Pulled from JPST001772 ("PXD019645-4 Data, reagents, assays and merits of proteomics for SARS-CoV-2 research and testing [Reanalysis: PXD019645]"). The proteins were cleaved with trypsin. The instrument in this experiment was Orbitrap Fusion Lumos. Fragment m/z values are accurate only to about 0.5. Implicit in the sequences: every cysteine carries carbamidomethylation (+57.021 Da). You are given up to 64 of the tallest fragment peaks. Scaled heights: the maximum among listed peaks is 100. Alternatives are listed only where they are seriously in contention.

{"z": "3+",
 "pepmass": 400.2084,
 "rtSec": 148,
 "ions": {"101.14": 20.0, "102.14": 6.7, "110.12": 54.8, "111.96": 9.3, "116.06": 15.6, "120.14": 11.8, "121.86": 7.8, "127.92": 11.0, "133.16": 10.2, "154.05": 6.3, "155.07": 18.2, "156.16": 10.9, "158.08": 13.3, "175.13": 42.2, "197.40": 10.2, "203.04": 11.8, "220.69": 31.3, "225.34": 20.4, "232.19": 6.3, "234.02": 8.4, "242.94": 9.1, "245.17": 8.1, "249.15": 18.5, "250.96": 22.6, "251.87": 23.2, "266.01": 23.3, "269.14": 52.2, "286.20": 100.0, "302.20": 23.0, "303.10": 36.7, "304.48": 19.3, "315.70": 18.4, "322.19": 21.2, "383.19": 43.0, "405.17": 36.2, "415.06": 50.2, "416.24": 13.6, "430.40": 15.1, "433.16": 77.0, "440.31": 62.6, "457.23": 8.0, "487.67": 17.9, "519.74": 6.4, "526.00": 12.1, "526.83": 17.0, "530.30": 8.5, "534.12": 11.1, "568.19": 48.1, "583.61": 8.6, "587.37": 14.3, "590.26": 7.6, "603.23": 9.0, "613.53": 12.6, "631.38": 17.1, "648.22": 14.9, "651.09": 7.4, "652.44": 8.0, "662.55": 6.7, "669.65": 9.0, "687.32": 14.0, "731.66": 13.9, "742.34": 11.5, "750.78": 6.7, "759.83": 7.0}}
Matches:
#1 ERFPTQHQR, probability 0.99
Modifications: none
Calculated mass: 1197.6003 Da
Precursor mass error: +2.6 ppm
Share of listed intensity explained: 48%
Cleavages seen: 7 of 8
Annotated peaks:
| m/z | ion |
|---|---|
| 110.12 | immonium H |
| 120.14 | immonium F |
| 158.08 | y1-NH3 |
| 175.13 | y1 |
| 220.69 | y3^2 |
| 266.01 | b4^2 |
| 269.14 | b2-NH3 |
| 286.20 | b2 |
| 303.10 | y2 |
| 405.17 | a3 |
| 433.16 | b3 |
| 440.31 | y3 |
| 457.23 | y7^2 |
| 530.30 | b4 |
| 568.19 | y4 |
| 631.38 | b5 |